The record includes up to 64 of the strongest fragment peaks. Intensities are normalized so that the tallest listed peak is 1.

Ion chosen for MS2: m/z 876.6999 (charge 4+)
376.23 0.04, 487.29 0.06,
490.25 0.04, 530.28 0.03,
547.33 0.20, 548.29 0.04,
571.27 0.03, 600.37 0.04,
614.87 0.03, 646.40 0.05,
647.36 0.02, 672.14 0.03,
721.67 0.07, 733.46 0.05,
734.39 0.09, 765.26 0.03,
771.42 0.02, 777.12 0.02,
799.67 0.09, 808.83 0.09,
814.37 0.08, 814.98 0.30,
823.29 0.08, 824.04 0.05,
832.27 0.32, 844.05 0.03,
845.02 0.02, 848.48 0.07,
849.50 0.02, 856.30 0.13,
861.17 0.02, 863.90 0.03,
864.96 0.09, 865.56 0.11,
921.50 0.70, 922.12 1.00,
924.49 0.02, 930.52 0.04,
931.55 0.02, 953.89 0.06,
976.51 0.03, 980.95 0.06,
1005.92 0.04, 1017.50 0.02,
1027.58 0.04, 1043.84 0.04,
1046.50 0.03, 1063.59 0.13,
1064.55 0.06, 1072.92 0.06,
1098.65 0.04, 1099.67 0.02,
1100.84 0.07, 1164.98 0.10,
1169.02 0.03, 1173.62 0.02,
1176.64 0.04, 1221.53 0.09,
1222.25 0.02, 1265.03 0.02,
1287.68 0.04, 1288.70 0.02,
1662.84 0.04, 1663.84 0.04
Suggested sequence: (tmt)-K(tmt)YQDEYGVSSIIPNFQISQDSVGNSNR
Match probability: 0.99
Runners-up: nothing close
PTMs: a TMT 6/10/11-plex tag on the N-terminus and a TMT 6/10/11-plex tag on K1
Elemental formula: C147[13C]8H241N39[15N]2O51
Mass error: -0.8 ppm
Share of listed intensity explained: 51%
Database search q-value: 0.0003
Protein match: E3 ubiquitin-protein ligase RNF138 (RNF138, Q8WVD3)
Protein positions: 107-133
Species: Homo sapiens
Neutral mass: 3502.770 Da
Order not fixed by the main ion series: K1-G7, V8-S10, P13-F15, S25-R27
Peak identities: b12++ (921.50), y15++ (832.27), y5 (547.33), b11-H2O++ (856.30), y10 (1063.59), b16++ (1164.98), b17++ (1221.53), b10++ (808.83), b10-H2O++ (799.67), b11++ (864.96), b15++ (1100.84), y8 (848.48), y10 isotope (1064.55), y7 (733.46), y6 (646.40), y4 (490.25), y11 (1176.64), y15 (1662.84), y5 isotope (548.29), y3 (376.23), y12-NH3 (1287.68), y15 isotope (1663.84), y10-NH3 (1046.50), y9 (976.51), b7++ (672.14), y5-NH3 (530.28), y12-NH3 isotope (1288.70), y8 isotope (849.50), y6 isotope (647.36), b18++ (1265.03)

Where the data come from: The sample analysed here came from Homo sapiens. Sample conditions: run type: fraction series; strain: Jurkat; material: cells; health: T-cell acute lymphoblastic leukemia cell line; time: 4 hours; tmt channels: vehicle (DMSO) x3, ALV1 1 µM, ALV2 1 µM; fraction: 23. Protease for the digest: trypsin. Fragment spectra were generated by CID and measured on Orbitrap Fusion Lumos. Fragment tolerance: 0.5 m/z.